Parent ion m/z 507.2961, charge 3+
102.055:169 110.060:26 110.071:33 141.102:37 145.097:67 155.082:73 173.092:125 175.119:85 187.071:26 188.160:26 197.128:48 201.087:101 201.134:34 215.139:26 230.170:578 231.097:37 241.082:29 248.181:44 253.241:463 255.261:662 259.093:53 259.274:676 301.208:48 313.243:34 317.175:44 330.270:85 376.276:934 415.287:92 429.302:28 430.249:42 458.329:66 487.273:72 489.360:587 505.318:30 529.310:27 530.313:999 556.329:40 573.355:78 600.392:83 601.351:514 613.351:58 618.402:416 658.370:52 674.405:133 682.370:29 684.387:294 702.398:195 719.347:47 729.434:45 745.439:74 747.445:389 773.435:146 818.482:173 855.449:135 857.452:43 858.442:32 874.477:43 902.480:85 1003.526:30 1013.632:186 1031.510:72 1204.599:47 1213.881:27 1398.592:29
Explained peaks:
mz,ion
376.28,y1
489.36,y2
618.40,y3
747.45,y4
818.48,y5
415.29,b2
530.31,b3
601.35,b4
702.40,b5
773.44,b6
902.48,b7
1031.51,b8
600.39,y3-H2O
729.43,y4-H2O
487.27,y7-NH3^2
684.39,b5-H2O
330.27,a1
573.36,a4
674.41,a5
745.44,a6
874.48,a7
1003.53,a8
145.10,internal-AT-CO
155.08,internal-AT-H2O
173.09,internal-AT
187.07,internal-DA
201.09,internal-AE
231.10,internal-EE-CO
241.08,internal-EE-H2O
259.09,internal-EE
102.06,Imm-E
230.17,tag ion
Possible sequences:
1. K[+229.1629]GDATAEEIK[+229.1629]	95%
Mods: a TMT 6/10/11-plex tag on K1 and a TMT 6/10/11-plex tag on K10 | Elemental formula: C60[13C]8H116N14[15N]2O22 | Monoisotopic mass: 1518.8659 Da | Precursor error: +0.4 ppm | Intensity explained: 68% | Cleavages seen: 8 of 9 | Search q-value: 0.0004 | Order not fixed by the main ion series: K1-G2

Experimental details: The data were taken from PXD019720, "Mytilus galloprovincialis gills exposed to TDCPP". The material is from Mytilus galloprovincialis. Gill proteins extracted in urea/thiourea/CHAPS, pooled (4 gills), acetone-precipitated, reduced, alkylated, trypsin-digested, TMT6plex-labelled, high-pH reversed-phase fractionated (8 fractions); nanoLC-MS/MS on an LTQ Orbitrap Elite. Digestion protease: trypsin. Mass spectrometer used: LTQ Orbitrap Elite.